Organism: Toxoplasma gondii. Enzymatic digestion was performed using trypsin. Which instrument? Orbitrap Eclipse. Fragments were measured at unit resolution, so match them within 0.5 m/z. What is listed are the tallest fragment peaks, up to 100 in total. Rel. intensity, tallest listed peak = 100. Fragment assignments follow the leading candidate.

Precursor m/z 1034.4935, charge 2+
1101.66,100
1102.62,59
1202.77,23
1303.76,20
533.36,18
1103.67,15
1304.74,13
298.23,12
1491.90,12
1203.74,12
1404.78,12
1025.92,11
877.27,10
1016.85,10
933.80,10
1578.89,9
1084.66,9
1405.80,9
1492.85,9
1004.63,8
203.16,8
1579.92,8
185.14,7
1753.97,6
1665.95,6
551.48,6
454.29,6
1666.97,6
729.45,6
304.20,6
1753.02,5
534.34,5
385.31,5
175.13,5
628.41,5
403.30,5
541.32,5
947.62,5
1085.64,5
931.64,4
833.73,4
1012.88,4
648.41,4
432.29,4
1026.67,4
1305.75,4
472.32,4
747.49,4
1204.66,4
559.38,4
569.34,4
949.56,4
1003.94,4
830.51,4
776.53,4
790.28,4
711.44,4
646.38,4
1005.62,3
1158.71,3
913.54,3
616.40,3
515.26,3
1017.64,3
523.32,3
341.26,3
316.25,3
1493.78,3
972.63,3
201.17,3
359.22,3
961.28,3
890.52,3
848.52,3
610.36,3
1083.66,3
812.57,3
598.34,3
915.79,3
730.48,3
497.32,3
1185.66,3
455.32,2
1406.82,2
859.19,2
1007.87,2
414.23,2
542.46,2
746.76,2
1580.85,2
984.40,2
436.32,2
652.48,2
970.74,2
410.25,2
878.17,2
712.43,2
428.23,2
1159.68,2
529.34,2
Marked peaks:
mz,ion
304.20,y2 +RE
432.29,y3 +K
533.36,y4 +T
648.41,y5 +D
776.53,y6 +Q
890.52,y7 +N
947.62,y8 +G
1004.63,y9 +G
1101.66,y10 +P
551.48,y10++
1202.77,y11 +T
1303.76,y12 +T
652.48,y12++
1404.78,y13 +T
1491.90,y14 +S
1578.89,y15 +S
1665.95,y16 +S
1753.02,y17 +S
877.27,y17++
933.80,y18++ +L
203.16,b2 +TT
316.25,b3 +L
403.30,b4 +S
1083.66,y10-H2O
1084.66,y10-NH3
1185.66,y11-NH3
185.14,b2-H2O
298.23,b3-H2O
385.31,b4-H2O
472.32,b5-H2O
559.38,b6-H2O
646.38,b7-H2O
747.49,b8-H2O
848.52,b9-H2O
949.56,b10-H2O
1025.92,precursor-H2O++
534.34,y4 isotope
1005.62,y9 isotope
1085.64,y10-NH3 isotope
1102.62,y10 isotope
1203.74,y11 isotope
1304.74,y12 isotope
1405.80,y13 isotope
1492.85,y14 isotope
1579.92,y15 isotope
1666.97,y16 isotope
1753.97,y17 isotope
Assignment: TTLSSSSTTTPGGNQDTKRE
Conf.: 99%
Formula: C81H138N26O37; Calculated mass: 2066.9716 Da; Precursor mass error: +0.4 ppm; Taxon: Toxoplasma gondii; Neutral mass: 2066.972 Da; Residues the ladder does not order: R19-E20